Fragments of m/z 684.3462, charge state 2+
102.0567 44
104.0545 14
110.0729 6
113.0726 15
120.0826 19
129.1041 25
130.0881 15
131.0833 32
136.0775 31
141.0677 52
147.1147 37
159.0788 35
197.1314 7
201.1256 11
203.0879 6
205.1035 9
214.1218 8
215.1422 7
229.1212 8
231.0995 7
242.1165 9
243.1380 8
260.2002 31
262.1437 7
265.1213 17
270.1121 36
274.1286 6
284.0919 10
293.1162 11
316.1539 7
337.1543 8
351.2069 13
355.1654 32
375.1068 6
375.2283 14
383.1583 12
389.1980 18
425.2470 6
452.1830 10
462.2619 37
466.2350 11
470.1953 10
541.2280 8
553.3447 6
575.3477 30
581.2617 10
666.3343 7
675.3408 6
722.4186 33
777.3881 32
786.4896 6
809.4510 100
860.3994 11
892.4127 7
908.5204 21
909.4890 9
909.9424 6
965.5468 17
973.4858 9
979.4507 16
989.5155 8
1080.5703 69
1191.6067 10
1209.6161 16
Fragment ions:
y_1 +K 147.11
y_2 +L 260.20
y_3 +D 375.23
y_4 +S 462.26
y_5 +L 575.35
y_6 +F 722.42
y_7 +S 809.45
y_8 +V 908.52
y_9 +G 965.55
y_10 +N(+0.98) 1080.57
y_11 +E 1209.62
b_2 +GT 159.08
y_1-H2O 129.10
y_1-NH3 130.09
y_11-H2O 1191.61
b_2-H2O 141.07
b_3-H2O 270.11
b_6-H2O 541.23
a_2 131.08
p-H2O++ 675.34
internal LS 201.13
internal DL 229.12
internal TE 231.10
internal LSD 316.15
imm E 102.06
imm F 120.08
Possible peptides:
- GTEN(+0.98)GVSFLSDLK (confidence 99%)
Modified residues: deamidation on N4
Calculated mass: 1366.6616 Da
Error: +11.9 ppm
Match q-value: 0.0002
Protein: Phosphopentomutase (deoB, A0A4R9CID2)
Location: 376-388
Residues the ladder does not order: G1-T2

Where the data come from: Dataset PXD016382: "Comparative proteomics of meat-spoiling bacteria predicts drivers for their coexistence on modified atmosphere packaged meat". The sample: material: bacterial cells; medium: meat simulation medium; time: exponential growth phase. Cleaved with trypsin. Precursors were fragmented using HCD; instrument: Q Exactive HF-X.